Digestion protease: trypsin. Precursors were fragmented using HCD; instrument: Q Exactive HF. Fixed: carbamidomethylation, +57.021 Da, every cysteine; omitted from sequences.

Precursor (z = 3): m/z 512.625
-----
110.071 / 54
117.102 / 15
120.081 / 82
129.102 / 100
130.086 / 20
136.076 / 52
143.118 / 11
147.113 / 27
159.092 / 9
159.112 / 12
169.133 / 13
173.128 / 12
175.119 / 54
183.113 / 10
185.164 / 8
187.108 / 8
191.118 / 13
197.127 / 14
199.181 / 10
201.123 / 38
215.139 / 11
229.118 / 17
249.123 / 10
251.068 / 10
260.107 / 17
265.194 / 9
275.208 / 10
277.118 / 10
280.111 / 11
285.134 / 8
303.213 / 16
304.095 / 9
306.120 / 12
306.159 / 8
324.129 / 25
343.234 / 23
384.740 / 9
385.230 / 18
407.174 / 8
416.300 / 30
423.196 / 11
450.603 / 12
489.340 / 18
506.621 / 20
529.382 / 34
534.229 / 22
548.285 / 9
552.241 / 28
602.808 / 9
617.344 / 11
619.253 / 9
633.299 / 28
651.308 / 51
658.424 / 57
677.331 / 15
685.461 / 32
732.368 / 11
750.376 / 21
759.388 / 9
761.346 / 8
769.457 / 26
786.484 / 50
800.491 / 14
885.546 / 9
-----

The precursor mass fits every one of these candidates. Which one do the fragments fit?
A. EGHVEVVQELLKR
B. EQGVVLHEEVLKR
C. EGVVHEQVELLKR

Option A. b and y ions that find a matching peak: 13 for A, 3 for B and 8 for C.

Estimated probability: 0.90
Labelled peaks: 658.424 y5, 110.071 immonium H, 175.119 y1, 651.308 b6, 786.484 y6, 201.123 internal-VE-CO, 529.382 y4, 416.300 y3, 633.299 b6-H2O, 552.241 b5, 769.457 y6-NH3, 324.129 b3, 534.229 b5-H2O, 750.376 b7, 506.621 precursor-H2O^3, 385.230 y6-NH3^2, 229.118 internal-VE, 303.213 y2, 306.120 b3-H2O, 450.603 y11^3, 423.196 b4, 732.368 b7-H2O, 384.740 y6-H2O^2, 265.194 y4^2, 885.546 y7